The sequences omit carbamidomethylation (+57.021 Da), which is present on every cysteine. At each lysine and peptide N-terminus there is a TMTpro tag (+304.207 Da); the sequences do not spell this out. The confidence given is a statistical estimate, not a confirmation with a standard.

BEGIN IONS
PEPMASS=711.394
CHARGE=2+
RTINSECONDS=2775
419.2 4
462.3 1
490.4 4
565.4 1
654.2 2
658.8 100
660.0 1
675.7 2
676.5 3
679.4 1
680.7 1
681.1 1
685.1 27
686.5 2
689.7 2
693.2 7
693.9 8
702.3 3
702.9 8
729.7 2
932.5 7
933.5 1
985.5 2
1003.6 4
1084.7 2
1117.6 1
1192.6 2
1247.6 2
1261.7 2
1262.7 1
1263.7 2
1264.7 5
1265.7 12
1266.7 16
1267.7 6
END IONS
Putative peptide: NAPVNGGAVYR
Reliability: good
PTMs: only the fixed ones | Monoisotopic mass: 1420.7748 Da | Bonds covered: 3 of 10 | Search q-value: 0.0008 | Protein: Pigment protein (KY5_8117, A0A291QNQ0) | Species: Streptomyces formicae | Cleavage: one end was not made by the enzyme | Order not fixed by the main ion series: P3-V9, Y10-R11
Interpreted peaks:
932.5  y9
1003.6  y10
1084.7  b9
462.3  a2
933.5  y9 M+1

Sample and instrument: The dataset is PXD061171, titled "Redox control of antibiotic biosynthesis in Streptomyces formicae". The sample was obtained from Streptomyces formicae. Sample details: material: whole-cell biomass; medium: SFM agar; time: 5 days growth. Proteins were proteolysed with trypsin. Instrument: Orbitrap Eclipse; fragmentation: CID. Fragment m/z values are accurate only to about 0.5.